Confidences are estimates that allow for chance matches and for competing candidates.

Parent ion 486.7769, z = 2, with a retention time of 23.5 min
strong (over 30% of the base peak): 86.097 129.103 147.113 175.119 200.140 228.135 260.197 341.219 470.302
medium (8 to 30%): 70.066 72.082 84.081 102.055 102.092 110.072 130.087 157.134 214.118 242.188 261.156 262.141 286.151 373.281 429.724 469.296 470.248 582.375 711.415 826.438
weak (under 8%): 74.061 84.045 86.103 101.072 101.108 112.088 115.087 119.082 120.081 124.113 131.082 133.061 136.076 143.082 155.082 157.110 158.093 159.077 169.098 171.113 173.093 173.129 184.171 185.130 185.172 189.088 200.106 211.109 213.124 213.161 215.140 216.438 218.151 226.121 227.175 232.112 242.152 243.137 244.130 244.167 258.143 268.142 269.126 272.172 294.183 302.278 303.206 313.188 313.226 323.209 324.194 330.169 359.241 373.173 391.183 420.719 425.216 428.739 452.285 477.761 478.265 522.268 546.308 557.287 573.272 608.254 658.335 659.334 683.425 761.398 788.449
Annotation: 147.113 is y1 +K | 262.141 is y2 +D | 391.183 is y3 +E | 214.118 is b3 +GVG | 313.188 is b4 +V | 582.375 is b6 +RL | 711.415 is b7 +E | 826.438 is b8 +D | 130.087 is y1-NH3 | 244.130 is y2-H2O | 373.173 is y3-H2O | 129.103 is a2 | 683.425 is a7 | 478.265 is p-NH3++ | 72.082 is imm. V | 84.045 is imm. E-H2O | 84.081 is imm. K-NH3 | 86.097 is imm. L/I | 101.108 is imm. K | 102.055 is imm. E | 112.088 is imm. R-NH3
Proposed peptide: GVGVRLEDK [99%]
Molecular formula: C41H73N13O14 | Precursor error: -0.8 ppm | Share of listed intensity explained: 32% | Bond coverage: 5 of 8 | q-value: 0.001 | From protein: cysteine--tRNA ligase (CYSRS, D7FZ67) | Peptide ends: one end was not made by the enzyme | Stretches of unproven order: G1-G3, R5-L6

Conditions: The sample derives from Ectocarpus siliculosus. Recorded for this sample: strain: Ec32; material: histones from isolated nuclei; extract: acid-extracted histones, SDS-PAGE gel band, protease digest. Peptides were produced with trypsin as the protease. Run on Q Exactive HF-X, fragmented with HCD.